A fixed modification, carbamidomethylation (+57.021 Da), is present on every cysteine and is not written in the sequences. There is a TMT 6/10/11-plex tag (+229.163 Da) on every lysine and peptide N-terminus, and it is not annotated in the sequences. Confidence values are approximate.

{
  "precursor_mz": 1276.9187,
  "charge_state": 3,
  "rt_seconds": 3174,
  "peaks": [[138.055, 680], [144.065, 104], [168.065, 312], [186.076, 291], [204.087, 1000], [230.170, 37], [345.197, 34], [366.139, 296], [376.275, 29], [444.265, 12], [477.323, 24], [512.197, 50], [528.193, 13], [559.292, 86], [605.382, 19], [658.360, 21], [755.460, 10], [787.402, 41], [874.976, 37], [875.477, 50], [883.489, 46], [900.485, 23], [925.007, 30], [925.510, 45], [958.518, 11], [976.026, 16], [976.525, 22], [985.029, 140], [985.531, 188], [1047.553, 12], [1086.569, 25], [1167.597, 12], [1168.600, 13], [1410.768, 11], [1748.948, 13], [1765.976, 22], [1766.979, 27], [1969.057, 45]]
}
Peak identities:
  376.28 y1 +K
  477.32 y2 +T
  605.38 y3 +Q
  345.20 b1 +D
  444.27 b2 +V
  559.29 b3 +D
  658.36 b4 +V
  787.40 b5 +E
  900.49 b6 +L
  1047.55 b7 +F
  138.06 ox HexNAc fragment
  144.07 ox HexNAc fragment
  168.07 ox HexNAc-2H2O
  186.08 ox HexNAc-H2O
  204.09 ox HexNAc
  366.14 ox HexHexNAc
  512.20 ox HexHexNAcFuc
  528.19 ox Hex2HexNAc
  883.49 Y0(2+)
  985.03 Y1(2+)
  1086.57 Y2(2+)
  1167.60 Y3(2+)
  1765.98 Y0
  1969.06 Y1
  230.17 cleaved tag
  985.53 Y1(2+) M+1
  1766.98 Y0 M+1
Proposed peptide: DVDVELFNQTK, glycosylated (about 2061 Da of glycan, composition uncertain), taking the precursor as the M+2 isotope peak, probability 90%

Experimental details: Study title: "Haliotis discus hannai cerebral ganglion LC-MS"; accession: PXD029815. The sample was obtained from Haliotis discus hannai. The study asks why abalone movement behaviour differs between day and night. Cerebral ganglia of Haliotis discus hannai were collected at midnight (group D) and noon (group L) and compared by TMT quantitative proteomics; the labelled peptide mix was fractionated into 10 fractions, each run once. Proteolysis was carried out with trypsin. Mass spectrometer: LTQ FT. Fragmentation method: HCD.